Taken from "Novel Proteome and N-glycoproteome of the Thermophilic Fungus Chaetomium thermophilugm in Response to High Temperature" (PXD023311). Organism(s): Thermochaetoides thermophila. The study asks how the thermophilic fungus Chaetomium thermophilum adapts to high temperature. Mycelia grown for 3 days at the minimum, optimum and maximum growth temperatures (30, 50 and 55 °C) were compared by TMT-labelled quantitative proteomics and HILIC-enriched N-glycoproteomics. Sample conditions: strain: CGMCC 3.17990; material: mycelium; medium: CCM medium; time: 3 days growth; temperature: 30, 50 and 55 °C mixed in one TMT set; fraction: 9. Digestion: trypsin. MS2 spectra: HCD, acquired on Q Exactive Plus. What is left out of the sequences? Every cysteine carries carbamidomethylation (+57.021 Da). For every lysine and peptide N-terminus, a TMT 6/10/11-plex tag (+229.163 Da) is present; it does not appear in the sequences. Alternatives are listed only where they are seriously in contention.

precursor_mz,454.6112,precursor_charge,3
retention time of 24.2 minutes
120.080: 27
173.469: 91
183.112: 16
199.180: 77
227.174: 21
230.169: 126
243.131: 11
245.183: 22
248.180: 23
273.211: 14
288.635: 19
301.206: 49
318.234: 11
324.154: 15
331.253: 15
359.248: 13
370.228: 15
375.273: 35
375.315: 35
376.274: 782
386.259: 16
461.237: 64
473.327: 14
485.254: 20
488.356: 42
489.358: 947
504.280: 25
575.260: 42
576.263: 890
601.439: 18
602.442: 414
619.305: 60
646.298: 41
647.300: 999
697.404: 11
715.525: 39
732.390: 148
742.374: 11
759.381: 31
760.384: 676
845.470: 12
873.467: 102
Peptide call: ACN(+0.98)ALLLK
Conf.: 99%
Modifications: deamidation on N3
Elemental formula: C55[13C]8H110N12[15N]2O16S
Theoretical neutral mass: 1360.8154 Da
Intensity explained: 91%
Source protein: Enolase (CTHT_0067300, G0SGR6)
Protein's organism: Chaetomium thermophilum
Fragment annotation: [(376.274, "y1"), (489.358, "y2"), (245.183, "y2 2+"), (602.442, "y3"), (715.525, "y4"), (301.206, "b1"), (461.237, "b2"), (576.263, "b3"), (647.300, "b4"), (760.384, "b5"), (873.467, "b6"), (359.248, "y1-NH3"), (742.374, "b5-H2O"), (273.211, "a1"), (619.305, "a4"), (732.390, "a5"), (845.470, "a6"), (199.180, "int(LL-CO)"), (227.174, "int(LL)"), (230.169, "whole tag")]